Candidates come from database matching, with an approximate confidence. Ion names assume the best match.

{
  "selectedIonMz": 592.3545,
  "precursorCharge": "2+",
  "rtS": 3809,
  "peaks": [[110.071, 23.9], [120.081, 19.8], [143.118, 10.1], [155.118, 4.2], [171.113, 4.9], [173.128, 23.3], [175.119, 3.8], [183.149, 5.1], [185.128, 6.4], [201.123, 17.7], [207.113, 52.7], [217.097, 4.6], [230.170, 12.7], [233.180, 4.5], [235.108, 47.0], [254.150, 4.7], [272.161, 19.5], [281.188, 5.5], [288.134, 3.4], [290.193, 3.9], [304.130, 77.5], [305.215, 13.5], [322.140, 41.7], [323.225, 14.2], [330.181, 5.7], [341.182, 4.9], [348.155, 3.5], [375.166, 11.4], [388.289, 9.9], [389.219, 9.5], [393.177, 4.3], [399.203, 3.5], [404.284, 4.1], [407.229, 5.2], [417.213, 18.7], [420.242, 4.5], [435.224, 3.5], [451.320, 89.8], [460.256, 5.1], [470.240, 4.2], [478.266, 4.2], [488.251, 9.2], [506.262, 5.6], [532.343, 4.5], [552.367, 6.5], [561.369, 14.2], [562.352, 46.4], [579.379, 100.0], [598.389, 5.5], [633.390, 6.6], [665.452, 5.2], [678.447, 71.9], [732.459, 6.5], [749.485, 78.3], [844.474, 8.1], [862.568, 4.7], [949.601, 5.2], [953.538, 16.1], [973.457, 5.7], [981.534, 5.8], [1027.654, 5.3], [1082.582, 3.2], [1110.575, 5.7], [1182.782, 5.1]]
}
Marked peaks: [(451.320, "y1 +K(tmtpro)"), (579.379, "y2 +Q"), (678.447, "y3 +V"), (749.485, "y4 +A"), (862.568, "y5 +I"), (949.601, "y6 +S"), (235.108, "b2 +SF"), (322.140, "b3 +S"), (435.224, "b4 +I"), (506.262, "b5 +A"), (561.369, "y2-H2O"), (562.352, "y2-NH3"), (732.459, "y4-NH3"), (217.097, "b2-H2O"), (304.130, "b3-H2O"), (417.213, "b4-H2O"), (488.251, "b5-H2O"), (207.113, "a2"), (407.229, "a4"), (478.266, "a5"), (143.118, "int AV-CO"), (171.113, "int AV"), (173.128, "int SI-CO"), (185.128, "int IA"), (201.123, "int SI"), (254.150, "int SIA-H2O"), (272.161, "int SIA"), (120.081, "F immonium"), (305.215, "cleaved tag")]
Rank 1: SFSIAVQK(tmtpro) - near certain
PTMs: a TMTpro tag on K8; Chemical formula: C48[13C]7H91N11[15N]2O15; Theoretical neutral mass: 1182.6933 Da; Error: +1.0 ppm; Organism: Rattus norvegicus; Neutral mass: 1182.694 Da

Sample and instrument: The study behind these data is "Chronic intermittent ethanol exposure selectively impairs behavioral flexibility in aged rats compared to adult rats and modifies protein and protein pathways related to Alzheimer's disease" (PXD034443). The sample derives from Rattus norvegicus. Sample conditions: material: hippocampus; time: young adult (8 weeks old at start); tmt mix: ethanol gavage and water gavage rats; fraction: 4. The peptides result from digestion with trypsin. Instrument for these spectra: Q Exactive HF.